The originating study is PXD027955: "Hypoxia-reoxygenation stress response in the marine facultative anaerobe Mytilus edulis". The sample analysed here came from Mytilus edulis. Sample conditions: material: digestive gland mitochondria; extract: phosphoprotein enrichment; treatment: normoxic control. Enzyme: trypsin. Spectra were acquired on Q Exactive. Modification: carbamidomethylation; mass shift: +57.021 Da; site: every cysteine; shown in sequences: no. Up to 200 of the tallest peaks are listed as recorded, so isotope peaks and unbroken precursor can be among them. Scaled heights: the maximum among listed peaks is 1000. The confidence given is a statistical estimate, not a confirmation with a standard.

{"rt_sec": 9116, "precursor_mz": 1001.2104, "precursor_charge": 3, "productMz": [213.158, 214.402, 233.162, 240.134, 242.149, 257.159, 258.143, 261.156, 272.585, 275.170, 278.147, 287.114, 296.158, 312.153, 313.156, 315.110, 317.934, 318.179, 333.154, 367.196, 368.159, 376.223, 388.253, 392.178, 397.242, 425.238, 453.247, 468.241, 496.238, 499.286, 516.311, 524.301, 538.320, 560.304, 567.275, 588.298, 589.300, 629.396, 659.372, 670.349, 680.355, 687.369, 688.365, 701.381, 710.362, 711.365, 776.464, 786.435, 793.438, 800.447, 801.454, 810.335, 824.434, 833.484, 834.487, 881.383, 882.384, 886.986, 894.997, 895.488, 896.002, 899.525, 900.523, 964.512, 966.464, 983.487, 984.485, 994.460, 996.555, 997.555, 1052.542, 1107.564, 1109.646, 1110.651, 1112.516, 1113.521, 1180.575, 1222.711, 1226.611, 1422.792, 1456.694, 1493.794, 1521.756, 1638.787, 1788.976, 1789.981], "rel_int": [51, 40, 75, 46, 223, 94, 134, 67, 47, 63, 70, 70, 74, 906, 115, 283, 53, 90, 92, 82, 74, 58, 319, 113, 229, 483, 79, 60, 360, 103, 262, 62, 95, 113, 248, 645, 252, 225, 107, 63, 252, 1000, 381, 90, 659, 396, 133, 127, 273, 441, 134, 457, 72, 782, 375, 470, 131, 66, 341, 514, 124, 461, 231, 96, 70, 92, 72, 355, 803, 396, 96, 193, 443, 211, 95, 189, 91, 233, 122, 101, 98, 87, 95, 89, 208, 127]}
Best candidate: IVPVDIYVPGCPPTAEALLYGFLQLQK [probable]
Monoisotopic mass: 3000.6035 Da
Explained intensity: 58%
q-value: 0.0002
Source protein: NDUFS7 (MEDL_3861, A0A8S3PWV8)
Residues: 248-274
Organism: Mytilus edulis
Precursor neutral mass: 3000.609 Da
Order not fixed by the main ion series: I1-V2, P3-D5, I6-Y7, P9-C11, P12-A15, E16-A17, Q26-K27
Peaks accounted for: 213.16 b2, 257.16 y2-H2O, 258.14 y2-NH3, 275.17 y2, 278.15 internal PPT-H2O, 296.16 internal PPT, 312.15 internal PVD, 313.16 internal PVD isotope, 315.11 internal PGC, 318.18 internal GFL, 367.20 internal PPTA, 368.16 internal YGF, 376.22 internal IYV, 388.25 y3, 392.18 internal DIY, 425.24 internal PVDI, 496.24 internal PPTAE, 499.29 y4-NH3, 516.31 y4, 524.30 b5, 567.28 internal PPTAEA, 588.30 internal PVDIY, 589.30 internal PVDIY isotope, 629.40 y5, 687.37 internal PVDIYV, 776.46 y6, 800.45 b7, 801.45 b7 isotope, 833.48 y7, 834.49 y7 isotope, 895.00 y16++, 899.53 b8, 900.52 b8 isotope, 996.56 y8, 997.56 y8 isotope, 1222.71 y10, 1422.79 y12, 1788.98 y16, 1789.98 y16 isotope